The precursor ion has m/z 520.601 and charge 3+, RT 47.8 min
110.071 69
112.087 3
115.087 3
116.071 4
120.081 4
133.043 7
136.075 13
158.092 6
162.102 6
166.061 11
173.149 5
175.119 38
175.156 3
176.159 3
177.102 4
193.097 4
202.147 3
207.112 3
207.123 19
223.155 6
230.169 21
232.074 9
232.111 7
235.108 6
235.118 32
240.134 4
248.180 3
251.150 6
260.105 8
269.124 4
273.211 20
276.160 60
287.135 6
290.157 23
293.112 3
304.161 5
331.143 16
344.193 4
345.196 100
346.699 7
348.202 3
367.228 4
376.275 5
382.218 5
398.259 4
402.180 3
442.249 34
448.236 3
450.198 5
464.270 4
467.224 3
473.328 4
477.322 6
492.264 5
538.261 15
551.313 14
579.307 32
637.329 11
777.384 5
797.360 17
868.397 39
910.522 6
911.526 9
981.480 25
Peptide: [+229.1629]-DPHLAC[+57.0215]VAYER
Confidence: 0.99
Modified residues: a TMT 6/10/11-plex tag on the N-terminus and carbamidomethylation on C6
Chemical formula: C65[13C]4H107N18[15N]O20S
Matched intensity: 76%
Backbone bonds with an ion: 10 of 10
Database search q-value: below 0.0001
Source protein: Clathrin heavy chain (Chc, P29742)
Location: 914-924
Taxon: Drosophila melanogaster
Precursor neutral mass: 1558.781 Da
Order taken from the database: none
Assigned peaks: 110.07 -> immonium H, 112.09 -> immonium R-NH3, 133.04 -> immonium C(cam), 136.08 -> immonium Y, 158.09 -> y1-NH3, 175.12 -> y1, 207.11 -> internal-AY-CO, 207.12 -> internal-PH-CO, 223.16 -> internal-HL-CO, 230.17 -> whole tag, 232.07 -> internal-AC[+57.0215], 232.11 -> internal-C[+57.0215]V-CO, 235.11 -> internal-AY, 235.12 -> internal-PH, 251.15 -> internal-HL, 260.11 -> internal-C[+57.0215]V, 287.14 -> y2-NH3, 290.16 -> b3^2+, 293.11 -> internal-YE, 304.16 -> y2, 331.14 -> internal-AC[+57.0215]V, 345.20 -> b1, 346.70 -> b4^2+, 348.20 -> internal-PHL, 382.22 -> b5^2+, 402.18 -> internal-AC[+57.0215]VA, 442.25 -> b2, 450.20 -> y3-NH3, 467.22 -> y3, 538.26 -> y4, 551.31 -> a3, 579.31 -> b3, 637.33 -> y5, 797.36 -> y6, 868.40 -> y7, 981.48 -> y8

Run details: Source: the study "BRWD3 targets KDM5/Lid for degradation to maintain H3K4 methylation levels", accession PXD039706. Biological source: Drosophila melanogaster. The enzyme used for digestion was trypsin. Acquisition: HCD on Orbitrap Fusion.